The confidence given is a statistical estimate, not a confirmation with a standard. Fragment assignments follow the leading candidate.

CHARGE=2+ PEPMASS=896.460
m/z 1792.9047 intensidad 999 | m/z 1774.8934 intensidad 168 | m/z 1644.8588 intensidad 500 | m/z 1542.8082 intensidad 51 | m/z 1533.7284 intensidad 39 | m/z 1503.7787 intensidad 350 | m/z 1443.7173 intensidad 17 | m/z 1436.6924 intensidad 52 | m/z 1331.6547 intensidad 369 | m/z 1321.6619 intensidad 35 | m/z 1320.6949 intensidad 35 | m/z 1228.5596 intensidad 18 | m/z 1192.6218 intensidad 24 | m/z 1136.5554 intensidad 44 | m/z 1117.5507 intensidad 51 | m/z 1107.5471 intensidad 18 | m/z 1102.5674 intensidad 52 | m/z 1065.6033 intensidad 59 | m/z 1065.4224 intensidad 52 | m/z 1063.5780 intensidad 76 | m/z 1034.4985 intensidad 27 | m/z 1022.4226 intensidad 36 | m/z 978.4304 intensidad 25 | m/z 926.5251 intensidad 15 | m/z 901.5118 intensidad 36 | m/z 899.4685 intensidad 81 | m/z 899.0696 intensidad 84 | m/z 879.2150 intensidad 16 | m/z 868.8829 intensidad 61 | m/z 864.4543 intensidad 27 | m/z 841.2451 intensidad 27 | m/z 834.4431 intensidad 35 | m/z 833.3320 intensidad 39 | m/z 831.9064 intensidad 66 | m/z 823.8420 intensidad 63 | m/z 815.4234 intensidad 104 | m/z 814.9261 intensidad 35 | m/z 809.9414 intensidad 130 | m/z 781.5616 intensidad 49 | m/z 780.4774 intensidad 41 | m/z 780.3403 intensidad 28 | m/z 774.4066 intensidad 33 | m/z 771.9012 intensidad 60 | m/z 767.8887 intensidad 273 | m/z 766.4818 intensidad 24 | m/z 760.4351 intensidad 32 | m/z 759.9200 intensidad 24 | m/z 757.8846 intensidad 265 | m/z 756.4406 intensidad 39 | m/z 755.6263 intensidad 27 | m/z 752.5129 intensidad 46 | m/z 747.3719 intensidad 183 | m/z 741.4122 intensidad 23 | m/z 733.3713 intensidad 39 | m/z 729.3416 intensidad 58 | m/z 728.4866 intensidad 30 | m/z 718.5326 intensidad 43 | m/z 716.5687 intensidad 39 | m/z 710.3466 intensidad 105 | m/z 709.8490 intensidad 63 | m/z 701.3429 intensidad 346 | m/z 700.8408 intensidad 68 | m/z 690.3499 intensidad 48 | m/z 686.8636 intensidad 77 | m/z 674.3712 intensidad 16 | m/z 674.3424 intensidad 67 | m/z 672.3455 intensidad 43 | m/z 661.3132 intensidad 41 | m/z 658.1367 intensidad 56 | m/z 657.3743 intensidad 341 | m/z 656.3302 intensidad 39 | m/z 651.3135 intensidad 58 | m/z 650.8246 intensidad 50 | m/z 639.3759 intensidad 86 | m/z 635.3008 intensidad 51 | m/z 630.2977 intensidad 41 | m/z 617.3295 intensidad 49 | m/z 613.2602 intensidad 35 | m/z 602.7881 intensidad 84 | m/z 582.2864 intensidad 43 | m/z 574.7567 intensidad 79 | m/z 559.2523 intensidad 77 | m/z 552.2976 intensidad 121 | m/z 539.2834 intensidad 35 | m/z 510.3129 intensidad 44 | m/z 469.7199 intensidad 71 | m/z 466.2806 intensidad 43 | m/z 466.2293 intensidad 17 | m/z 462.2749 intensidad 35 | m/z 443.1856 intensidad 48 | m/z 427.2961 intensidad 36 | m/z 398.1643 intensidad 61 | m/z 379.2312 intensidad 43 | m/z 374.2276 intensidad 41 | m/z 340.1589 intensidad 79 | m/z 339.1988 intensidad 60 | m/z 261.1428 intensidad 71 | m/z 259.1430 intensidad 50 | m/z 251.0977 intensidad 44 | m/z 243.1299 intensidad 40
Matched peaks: 261.1428 [y2 +LE] | 374.2276 [y3 +L] | 657.3743 [y6 +PVS] | 926.5251 [y9 +PAT] | 1063.5780 [y10 +H] | 1192.6218 [y11 +E] | 1320.6949 [y12 +Q] | 767.8887 [y14++ +VD] | 729.3416 [b7] | 1034.4985 [b10 +HPA] | 1331.6547 [b13 +TPV] | 709.8490 [b14++ +S] | 1644.8588 [b16 +LL] | 243.1299 [y2-H2O] | 639.3759 [y6-H2O] | 339.1988 [b4-H2O] | 582.2864 [b6-H2O] | 700.8408 [b14-H2O++] | 701.3429 [b14-NH3++] | 757.8846 [b15-NH3++] | 710.3466 [b14++ 13C]
Putative peptide: IGSVDQEHPATPVSLLE (confidence 99%)
PTMs: none
Elemental formula: C78H126N20O28
Intensity explained: 36%
Bond coverage: 11 of 16
Neutral mass: 1790.905 Da
Order not fixed by the main ion series: I1-S3, V4-D5, P9-A10, P12-V13

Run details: The sample analysed here came from Caulobacter vibrioides NA1000. Sample conditions: strain: NA1000; medium: PYE. Proteins were cut into peptides with trypsin. MS used: timsTOF Pro.